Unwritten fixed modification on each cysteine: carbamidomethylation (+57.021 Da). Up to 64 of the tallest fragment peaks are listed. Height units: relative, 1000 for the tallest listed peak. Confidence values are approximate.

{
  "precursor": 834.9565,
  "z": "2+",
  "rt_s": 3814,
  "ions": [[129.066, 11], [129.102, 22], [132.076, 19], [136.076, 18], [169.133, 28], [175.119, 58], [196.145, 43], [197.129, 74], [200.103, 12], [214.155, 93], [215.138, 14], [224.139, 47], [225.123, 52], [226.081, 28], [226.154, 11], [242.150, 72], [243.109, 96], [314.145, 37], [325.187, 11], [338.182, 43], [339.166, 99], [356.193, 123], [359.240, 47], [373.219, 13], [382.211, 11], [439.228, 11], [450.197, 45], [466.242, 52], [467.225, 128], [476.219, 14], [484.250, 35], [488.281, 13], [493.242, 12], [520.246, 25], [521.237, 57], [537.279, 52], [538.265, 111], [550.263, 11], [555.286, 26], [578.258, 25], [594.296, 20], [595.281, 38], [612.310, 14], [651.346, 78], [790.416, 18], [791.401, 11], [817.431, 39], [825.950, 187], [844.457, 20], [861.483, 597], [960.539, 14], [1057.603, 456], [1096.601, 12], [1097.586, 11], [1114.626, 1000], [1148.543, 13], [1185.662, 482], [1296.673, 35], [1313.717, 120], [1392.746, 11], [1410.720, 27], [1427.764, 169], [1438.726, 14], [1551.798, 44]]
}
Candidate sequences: {"QLNQAGPVPIYEALR": "99%"}
Molecular formula: C75H121N21O22
Theoretical neutral mass: 1667.8995 Da
Intensity explained: 89%
Bond coverage: 10 of 14
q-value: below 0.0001
From protein: Luciferase domain-containing protein (SMACR_01606, A0A8S9A0P6)
Species: Sordaria macrospora
Neutral mass: 1667.898 Da
Order taken from the database: Q1-L2, P7-V8, P9-I10, A13-L14
Fragment ions:
1114.626  y10
861.483  y7
1185.662  y11
1057.603  y9
825.950  precursor-H2O 2+
1427.764  y13
467.225  b4-NH3
356.193  b3
1313.717  y12
538.265  b5-NH3
339.166  b3-NH3
243.109  int NQ
214.155  a2
651.346  y5
197.129  int PV
242.150  b2
175.119  y1
225.123  b2-NH3
537.279  b5-H2O
466.242  b4-H2O
359.240  y3
224.139  b2-H2O
338.182  b3-H2O
595.281  b6-NH3
314.145  int NQA
484.250  b4
169.133  int PV-CO
555.286  b5
594.296  b6-H2O
844.457  y7-NH3
136.076  Imm-Y
790.416  b8-H2O
612.310  b6
488.281  y4
200.103  int QA
129.066  int AG
325.187  int AGPV
791.401  b8-NH3

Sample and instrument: The sample is from Sordaria macrospora. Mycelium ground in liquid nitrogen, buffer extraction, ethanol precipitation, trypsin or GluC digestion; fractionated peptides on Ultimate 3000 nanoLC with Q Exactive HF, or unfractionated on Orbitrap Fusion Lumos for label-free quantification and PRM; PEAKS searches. Conditions of this sample: strain: R19027 (wild type); genotype: wild type; genome: PRJNA391581; material: mycelium; time: 7 days; medium: BMM liquid medium; method: trypsin digestion, pH 8. Peptides were produced with trypsin as the protease.